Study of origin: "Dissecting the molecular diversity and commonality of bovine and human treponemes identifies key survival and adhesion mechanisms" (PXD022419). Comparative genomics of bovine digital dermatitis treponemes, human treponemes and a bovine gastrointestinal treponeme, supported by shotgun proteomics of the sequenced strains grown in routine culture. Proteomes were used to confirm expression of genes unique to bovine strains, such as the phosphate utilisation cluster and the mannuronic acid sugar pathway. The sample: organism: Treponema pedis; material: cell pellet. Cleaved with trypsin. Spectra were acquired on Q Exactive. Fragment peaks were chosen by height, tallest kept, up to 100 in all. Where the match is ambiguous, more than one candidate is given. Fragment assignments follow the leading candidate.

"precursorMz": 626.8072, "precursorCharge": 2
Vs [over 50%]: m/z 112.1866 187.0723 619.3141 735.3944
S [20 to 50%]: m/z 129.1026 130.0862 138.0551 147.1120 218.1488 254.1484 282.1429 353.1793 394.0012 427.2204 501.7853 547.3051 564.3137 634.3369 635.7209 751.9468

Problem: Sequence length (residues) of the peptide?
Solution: 12 residues.

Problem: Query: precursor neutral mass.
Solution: 1251.600 Da. Working: subtract the proton mass 1.00728 from the m/z, then multiply by 2.

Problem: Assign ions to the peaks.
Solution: 147.1120 -> y1, 218.1488 -> y2, 547.3051 -> y5, 634.3369 -> y6, 187.0723 -> b2, 129.1026 -> y1-H2O, 130.0862 -> y1-NH3, 282.1429 -> b3-H2O, 353.1793 -> b4-H2O

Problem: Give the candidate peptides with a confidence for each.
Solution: EGIAM[Oxidation]TSSEIAK [confident, 99%]

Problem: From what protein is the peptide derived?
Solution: Ion-translocating oxidoreductase complex subunit D (nqrB, S5ZM51, Treponema pedis), residues 181 to 192.